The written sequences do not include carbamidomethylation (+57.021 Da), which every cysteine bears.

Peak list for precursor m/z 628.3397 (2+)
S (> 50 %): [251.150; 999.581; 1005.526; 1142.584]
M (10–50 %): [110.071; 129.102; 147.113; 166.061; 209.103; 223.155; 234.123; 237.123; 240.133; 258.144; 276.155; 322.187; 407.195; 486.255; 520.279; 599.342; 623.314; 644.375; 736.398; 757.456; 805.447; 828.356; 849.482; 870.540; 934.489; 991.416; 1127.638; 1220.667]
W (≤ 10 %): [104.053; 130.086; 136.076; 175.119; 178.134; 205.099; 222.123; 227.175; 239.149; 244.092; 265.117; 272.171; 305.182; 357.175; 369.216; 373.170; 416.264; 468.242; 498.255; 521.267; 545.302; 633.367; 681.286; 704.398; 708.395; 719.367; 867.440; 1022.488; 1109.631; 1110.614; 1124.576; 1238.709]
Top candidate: IHAETALLMEK (prob. 99%)
Modified residues: none
Chemical formula: C55H94N14O17S
Monoisotopic mass: 1254.6642 Da
Mass error: +0.5 ppm
Matched intensity: 56%
Backbone bonds with an ion: 10 of 10
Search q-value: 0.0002
Order taken from the database: none
Ions assigned: y1 +K at 147.113, y2 +E at 276.155, y3 +M at 407.195, y4 +L at 520.279, y5 +L at 633.367, y6 +A at 704.398, y7 +T at 805.447, y8 +E at 934.489, y9 +A at 1005.526, y10 +H at 1142.584, b2 +IH at 251.150, b3 +A at 322.187, b6 +ETA at 623.314, b7 +L at 736.398, b8 +L at 849.482, y1-H2O at 129.102, y1-NH3 at 130.086, y2-H2O at 258.144, y10-H2O at 1124.576, a2 at 223.155, int HA at 209.103, int LL at 227.175, int AETA at 373.170, Imm-M at 104.053, Imm-H at 110.071
Likely also present: TYYFCTDTGK/2 at m/z 628.27, with b2 at 265.117, y3 at 305.182, y6 at 681.286, y7 at 828.356, y8 at 991.416

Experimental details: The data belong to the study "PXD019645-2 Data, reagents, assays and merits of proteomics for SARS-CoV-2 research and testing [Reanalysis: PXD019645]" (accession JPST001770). The digest was prepared with trypsin. Tandem mass spectra were obtained on Orbitrap Fusion Lumos.